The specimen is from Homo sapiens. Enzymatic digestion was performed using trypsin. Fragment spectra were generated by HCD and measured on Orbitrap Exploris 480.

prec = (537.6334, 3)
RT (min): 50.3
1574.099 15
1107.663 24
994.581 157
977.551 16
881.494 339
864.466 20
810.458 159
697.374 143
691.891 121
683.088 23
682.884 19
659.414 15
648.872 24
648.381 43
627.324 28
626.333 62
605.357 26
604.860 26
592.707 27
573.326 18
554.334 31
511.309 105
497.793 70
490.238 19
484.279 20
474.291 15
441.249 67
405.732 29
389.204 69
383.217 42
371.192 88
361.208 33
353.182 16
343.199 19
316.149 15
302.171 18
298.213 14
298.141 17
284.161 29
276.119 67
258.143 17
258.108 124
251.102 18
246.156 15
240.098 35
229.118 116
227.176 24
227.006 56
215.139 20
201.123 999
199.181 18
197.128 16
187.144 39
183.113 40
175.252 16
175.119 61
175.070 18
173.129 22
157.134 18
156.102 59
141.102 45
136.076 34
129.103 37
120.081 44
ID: DISSTLIALADKHAR
Probability correct: 0.99
Alternative assignments: n/a
Molecular formula: C69H119N21O23 | Theoretical neutral mass: 1609.8788 Da | Precursor mass error: -0.2 ppm | Explained intensity: 82% | Bonds covered: 13 of 14 | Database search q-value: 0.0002 | Source protein: Isoform 3 of Metastasis-associated protein MTA1 (MTA1, Q13330-3) | Protein positions: 50-64 | Observed mass: 1609.878 Da | Order taken from the database: D1-I2
What each peak is:
mz,ion
175.070,int SS
175.119,y1
187.144,int TL-CO
197.128,int TL-H2O
199.181,int LI-CO
201.123,a2
215.139,int TL
227.176,int LI
229.118,b2
246.156,y2
258.108,int SST-H2O
276.119,int SST
284.161,int STL-H2O
298.141,b3-H2O
298.213,int LIA
302.171,int STL
316.149,b3
371.192,int ALAD
383.217,y3
389.204,int ISST
405.732,y7^2
441.249,y8^2
497.793,y9^2
511.309,y4
554.334,y10^2
604.860,y11^2
605.357,y11^2 isotope
626.333,y5
648.381,y12^2
682.884,y13-H2O^2
691.891,y13^2
697.374,y6
810.458,y7
864.466,y8-NH3
881.494,y8
977.551,y9-NH3
994.581,y9
1107.663,y10